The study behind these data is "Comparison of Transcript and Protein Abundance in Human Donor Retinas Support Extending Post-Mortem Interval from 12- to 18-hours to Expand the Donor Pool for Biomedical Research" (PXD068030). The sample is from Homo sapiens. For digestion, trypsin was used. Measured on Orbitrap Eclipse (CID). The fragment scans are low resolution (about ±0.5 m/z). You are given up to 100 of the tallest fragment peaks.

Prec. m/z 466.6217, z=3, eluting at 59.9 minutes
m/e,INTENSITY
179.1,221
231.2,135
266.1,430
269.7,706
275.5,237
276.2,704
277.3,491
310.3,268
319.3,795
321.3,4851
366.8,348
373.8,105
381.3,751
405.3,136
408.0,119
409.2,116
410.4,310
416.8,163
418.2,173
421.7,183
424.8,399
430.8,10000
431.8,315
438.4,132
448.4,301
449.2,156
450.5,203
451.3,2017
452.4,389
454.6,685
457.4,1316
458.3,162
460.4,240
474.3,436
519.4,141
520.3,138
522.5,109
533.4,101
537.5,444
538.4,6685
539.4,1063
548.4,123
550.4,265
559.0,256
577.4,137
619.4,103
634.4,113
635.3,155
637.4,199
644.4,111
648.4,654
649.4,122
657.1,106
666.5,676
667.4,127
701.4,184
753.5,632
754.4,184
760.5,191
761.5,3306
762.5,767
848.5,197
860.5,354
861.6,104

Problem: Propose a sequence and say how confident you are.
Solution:
1. [TMTpro]-LDDLVSK[TMTpro] [0.95]

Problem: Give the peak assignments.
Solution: 269.7 y(2)²⁺, 319.3 y(3)²⁺, 366.8 y(4)-H2O²⁺, 381.3 b(4)²⁺, 430.8 b(5)²⁺, 451.3 y(1), 452.4 y(1) 13C, 474.3 b(6)²⁺, 538.4 y(2), 539.4 y(2) 13C, 648.4 b(3), 649.4 b(3) 13C, 761.5 b(4), 762.5 b(4) 13C, 860.5 b(5), 861.6 b(5) 13C